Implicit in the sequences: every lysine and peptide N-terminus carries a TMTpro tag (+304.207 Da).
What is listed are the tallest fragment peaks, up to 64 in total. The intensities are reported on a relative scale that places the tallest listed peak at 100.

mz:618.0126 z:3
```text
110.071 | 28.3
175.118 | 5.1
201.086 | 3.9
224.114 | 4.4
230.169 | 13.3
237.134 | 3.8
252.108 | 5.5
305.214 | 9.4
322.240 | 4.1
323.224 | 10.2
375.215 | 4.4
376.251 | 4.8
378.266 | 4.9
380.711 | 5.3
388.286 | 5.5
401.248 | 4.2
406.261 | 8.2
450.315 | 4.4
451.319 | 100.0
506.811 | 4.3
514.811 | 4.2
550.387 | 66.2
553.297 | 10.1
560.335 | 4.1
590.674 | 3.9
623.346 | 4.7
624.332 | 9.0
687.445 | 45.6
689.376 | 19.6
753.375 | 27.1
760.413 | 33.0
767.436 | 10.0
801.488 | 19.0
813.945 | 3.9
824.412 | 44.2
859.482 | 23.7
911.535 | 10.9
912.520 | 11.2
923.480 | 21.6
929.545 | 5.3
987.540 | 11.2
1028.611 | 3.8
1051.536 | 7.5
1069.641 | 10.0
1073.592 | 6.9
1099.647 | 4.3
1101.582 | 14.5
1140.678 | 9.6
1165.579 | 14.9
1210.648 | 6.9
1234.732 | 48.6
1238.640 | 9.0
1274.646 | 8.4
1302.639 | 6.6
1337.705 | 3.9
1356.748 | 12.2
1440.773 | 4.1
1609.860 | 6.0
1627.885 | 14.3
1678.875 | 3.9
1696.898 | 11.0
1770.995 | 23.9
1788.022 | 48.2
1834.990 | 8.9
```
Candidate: TM[Oxidation]AEAVQNHVK
Estimated probability: 0.99
Molecular formula: C67[13C]14H136N18[15N]4O24S; Theoretical neutral mass: 1851.0170 Da; Matched intensity: 66%; Species: Mus musculus; Measured neutral mass: 1851.016 Da; Residues the ladder does not order: none
Peak annotations: [(451.319, "y1+"), (550.387, "y2+"), (687.445, "y3+"), (824.412, "b5+"), (760.413, "b5-CH4SO+"), (110.071, "immonium H"), (753.375, "b4+"), (859.482, "b6-CH4SO+"), (923.480, "b6+"), (689.376, "b4-CH4SO+"), (801.488, "y4+"), (1165.579, "b8+"), (1101.582, "b8-CH4SO+"), (987.540, "b7-CH4SO+"), (912.520, "y5-NH3+"), (553.297, "b2+"), (305.214, "whole tag"), (1238.640, "b9-CH4SO+"), (624.332, "b3+"), (1274.646, "a9+"), (406.261, "b1+"), (1051.536, "b7+"), (1302.639, "b9+"), (252.108, "internal NH"), (929.545, "y5+"), (378.266, "a1+"), (224.114, "internal NH-CO"), (1099.647, "y7+"), (514.811, "y6++"), (401.248, "y4++"), (560.335, "b3-CH4SO+"), (1337.705, "b10-CH4SO+"), (201.086, "internal AE"), (1028.611, "y6+"), (237.134, "internal HV")]

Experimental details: The specimen is from Mus musculus. Experimental condition: strain: C57BL/6J; genotype: wild type; mixed in run: ages 6, 15, 24 and 30 months. Enzyme: trypsin. The measurements were made on Orbitrap Fusion Lumos.